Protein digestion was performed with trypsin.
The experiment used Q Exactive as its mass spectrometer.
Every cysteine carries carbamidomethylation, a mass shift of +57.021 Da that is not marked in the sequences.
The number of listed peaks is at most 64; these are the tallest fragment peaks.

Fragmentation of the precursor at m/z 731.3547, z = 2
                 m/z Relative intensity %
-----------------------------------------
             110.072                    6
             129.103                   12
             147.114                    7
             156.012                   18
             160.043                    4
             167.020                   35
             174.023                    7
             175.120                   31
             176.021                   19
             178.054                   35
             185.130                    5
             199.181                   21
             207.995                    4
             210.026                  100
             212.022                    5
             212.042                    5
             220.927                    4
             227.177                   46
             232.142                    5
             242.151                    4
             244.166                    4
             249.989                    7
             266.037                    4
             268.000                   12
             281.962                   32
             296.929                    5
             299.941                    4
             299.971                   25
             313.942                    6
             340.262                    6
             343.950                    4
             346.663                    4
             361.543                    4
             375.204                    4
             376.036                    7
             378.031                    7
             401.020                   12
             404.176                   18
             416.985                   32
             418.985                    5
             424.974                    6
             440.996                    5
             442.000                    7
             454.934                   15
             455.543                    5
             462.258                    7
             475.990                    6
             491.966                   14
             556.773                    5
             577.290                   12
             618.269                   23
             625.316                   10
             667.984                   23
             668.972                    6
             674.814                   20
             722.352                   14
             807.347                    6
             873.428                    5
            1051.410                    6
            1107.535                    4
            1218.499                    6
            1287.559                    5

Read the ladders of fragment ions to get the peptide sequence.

For precursor m/z 731.3547 and charge 2+: neutral mass 1460.695 Da.

The y series is read from the C-terminus and starts from water plus a proton (19.018):
y1 175.120: +156.102 = R
y3 462.258: +287.138 = a gap that could be M + R, or T + W
y4 577.290: +115.032 = D
y6 807.347: +230.057 = possibly D + D
y8 1051.410: +244.063 = a gap that could be D + E
Gap from the last y ion to MH+: 410.29 = unidentified residues

Here is the b series, read from the N-terminus and starting from a proton (1.007):
b2 227.177: +226.170 = possibly L/I + L/I
b3 340.262: +113.085 = L/I

The complement of y 1051.410 lies 71.04 from b 340.262: A

That gives <gap 226.170>LA<gap 244.063><gap 230.057>D<gap 287.138>R; these steps do not settle the rest. Read L as L or I.

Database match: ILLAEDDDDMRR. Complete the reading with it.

IL weighs 226.168, for the gap of 226.170.
ED weighs 244.070, for the gap of 244.063.
DD weighs 230.054, for the gap of 230.057.
MR weighs 287.142, for the gap of 287.138.
Its calculated mass is 1460.693 Da, and the precursor gives 1460.695.

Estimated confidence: 0.99
Peak annotations:
175.120 y1
199.181 a2
227.177 b2
340.262 b3
404.176 y6++
462.258 y3
577.290 y4
618.269 y10++
674.814 y11++
722.352 parent-H2O++
807.347 y6
1051.410 y8
1218.499 y10-NH3